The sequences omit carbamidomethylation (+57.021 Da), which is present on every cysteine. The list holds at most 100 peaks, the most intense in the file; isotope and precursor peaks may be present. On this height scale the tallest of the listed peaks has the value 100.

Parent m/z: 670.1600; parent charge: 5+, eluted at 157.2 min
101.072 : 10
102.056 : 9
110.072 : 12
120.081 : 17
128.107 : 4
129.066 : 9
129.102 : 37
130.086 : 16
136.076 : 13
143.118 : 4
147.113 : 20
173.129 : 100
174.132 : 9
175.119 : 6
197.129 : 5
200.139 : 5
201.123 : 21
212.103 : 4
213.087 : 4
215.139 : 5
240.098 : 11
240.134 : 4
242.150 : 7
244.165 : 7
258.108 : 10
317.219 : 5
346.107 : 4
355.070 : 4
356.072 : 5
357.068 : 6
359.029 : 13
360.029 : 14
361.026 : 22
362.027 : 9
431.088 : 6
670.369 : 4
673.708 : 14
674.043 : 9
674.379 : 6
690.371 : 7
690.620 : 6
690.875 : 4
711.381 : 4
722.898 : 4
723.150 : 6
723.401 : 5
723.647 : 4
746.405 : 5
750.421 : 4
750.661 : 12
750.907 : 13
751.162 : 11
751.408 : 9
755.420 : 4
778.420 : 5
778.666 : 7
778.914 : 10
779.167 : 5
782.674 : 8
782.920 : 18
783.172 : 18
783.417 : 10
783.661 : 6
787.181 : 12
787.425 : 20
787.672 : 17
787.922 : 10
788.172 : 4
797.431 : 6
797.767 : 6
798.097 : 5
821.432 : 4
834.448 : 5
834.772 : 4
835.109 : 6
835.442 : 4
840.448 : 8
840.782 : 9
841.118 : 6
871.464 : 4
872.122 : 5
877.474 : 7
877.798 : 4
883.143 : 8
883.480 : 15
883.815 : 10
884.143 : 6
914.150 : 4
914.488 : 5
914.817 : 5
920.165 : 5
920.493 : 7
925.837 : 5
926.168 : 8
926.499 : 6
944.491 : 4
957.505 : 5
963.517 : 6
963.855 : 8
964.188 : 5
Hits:
#1 SLEQLQKEN[Deamidated]KELRAEAERLGHELQQAGLK, 0.20
#2 SLEQLQKENKELRAEAERLGHELQ[Deamidated]QAGLK, 0.20
#3 SLEQLQKENKELRAEAERLGHELQQ[Deamidated]AGLK, 0.15
#4 SLEQ[Deamidated]LQKENKELRAEAERLGHELQQAGLK, 0.15
#5 another sequence or form, 0.30
The fragments leave the site open.
Neutral mass: 3345.764 Da
Fragment annotation (first sequence): Imm-Q at 101.07, Imm-E at 102.06, Imm-H at 110.07, y1-H2O at 129.10, y1-NH3 at 130.09, y1 at 147.11, a2 at 173.13, a2 13C at 174.13, b2 at 201.12, int AGL at 242.15, y3 at 317.22, y18+++ at 673.71, y18+++ 13C at 674.04, y18+++ 13C2 at 674.38, y23+++ at 883.48, y23+++ 13C at 883.82, y23+++ 13C2 at 884.14, b24+++ at 944.49

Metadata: The origin of the sample is Homo sapiens. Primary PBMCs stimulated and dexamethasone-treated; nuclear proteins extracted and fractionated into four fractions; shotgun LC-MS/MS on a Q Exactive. Recorded for this sample: material: peripheral blood mononuclear cells; treatment: inflammatory stimulation plus dexamethasone; extract: nuclear proteins; method: Q Exactive LC-MS/MS. The digesting enzyme was trypsin. Fragmentation was done with HCD.